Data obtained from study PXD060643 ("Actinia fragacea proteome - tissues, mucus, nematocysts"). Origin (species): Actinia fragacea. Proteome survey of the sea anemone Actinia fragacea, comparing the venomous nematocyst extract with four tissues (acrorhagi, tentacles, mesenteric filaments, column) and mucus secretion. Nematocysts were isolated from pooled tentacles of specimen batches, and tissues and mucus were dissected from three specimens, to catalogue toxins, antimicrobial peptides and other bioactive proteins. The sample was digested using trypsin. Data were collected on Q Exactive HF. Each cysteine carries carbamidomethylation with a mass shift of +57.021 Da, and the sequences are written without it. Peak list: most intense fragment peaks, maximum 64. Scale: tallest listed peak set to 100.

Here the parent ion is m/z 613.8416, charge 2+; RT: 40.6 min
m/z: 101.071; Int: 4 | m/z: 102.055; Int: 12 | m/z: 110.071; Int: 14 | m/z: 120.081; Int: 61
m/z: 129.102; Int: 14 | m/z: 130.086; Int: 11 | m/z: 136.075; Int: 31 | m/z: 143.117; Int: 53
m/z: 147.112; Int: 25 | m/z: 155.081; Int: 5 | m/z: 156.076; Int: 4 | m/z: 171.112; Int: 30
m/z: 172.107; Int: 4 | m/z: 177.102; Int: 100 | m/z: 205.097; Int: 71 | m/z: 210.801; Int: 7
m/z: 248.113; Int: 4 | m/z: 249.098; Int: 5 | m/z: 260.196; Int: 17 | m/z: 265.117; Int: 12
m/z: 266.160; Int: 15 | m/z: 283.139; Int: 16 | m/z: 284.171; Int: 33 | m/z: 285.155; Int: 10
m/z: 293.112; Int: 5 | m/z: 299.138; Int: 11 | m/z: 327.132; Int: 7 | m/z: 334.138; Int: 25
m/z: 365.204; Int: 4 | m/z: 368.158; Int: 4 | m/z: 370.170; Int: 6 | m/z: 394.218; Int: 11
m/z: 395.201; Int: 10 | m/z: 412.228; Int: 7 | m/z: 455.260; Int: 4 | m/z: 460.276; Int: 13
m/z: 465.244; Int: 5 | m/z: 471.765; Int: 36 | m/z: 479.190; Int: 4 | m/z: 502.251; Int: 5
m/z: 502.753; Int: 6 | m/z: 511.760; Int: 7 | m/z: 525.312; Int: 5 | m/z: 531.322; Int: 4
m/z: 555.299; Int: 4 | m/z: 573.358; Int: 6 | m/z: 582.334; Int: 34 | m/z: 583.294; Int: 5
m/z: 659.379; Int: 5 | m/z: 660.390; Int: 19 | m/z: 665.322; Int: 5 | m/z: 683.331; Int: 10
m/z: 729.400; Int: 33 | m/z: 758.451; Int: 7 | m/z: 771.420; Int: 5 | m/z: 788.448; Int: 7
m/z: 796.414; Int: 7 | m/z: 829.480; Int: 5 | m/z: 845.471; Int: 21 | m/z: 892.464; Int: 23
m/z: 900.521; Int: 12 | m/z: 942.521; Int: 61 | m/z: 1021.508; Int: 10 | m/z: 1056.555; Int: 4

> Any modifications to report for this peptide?
None to report.

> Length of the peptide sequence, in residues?
The peptide is 12 residues long.

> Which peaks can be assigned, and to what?
- 101.071: imm(Q)
- 102.055: imm(E)
- 129.102: y1-H2O+
- 130.086: y1-NH3+
- 143.117: a2+
- 147.112: y1+
- 171.112: b2+
- 260.196: y2+
- 283.139: internal PGQ
- 285.155: b3+
- 370.170: internal PGQS
- 460.276: y4+
- 471.765: y9++
- 573.358: y5+
- 660.390: y6+
- 771.420: y7-NH3+
- 788.448: y7+
- 845.471: y8+
- 942.521: y9+
- 1056.555: y10+

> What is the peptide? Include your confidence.
GLNPGQSIAEIK
Assignment confidence: 0.99
Probable co-eluting peptide: GFEYFGIQHK (2+, m/z 613.30): b2+ 205.097, y2+ 284.171, b3+ 334.138, y3+ 412.228, y4+ 525.312, y5+ 582.334, y6+ 729.400, y7+ 892.464, y8+ 1021.508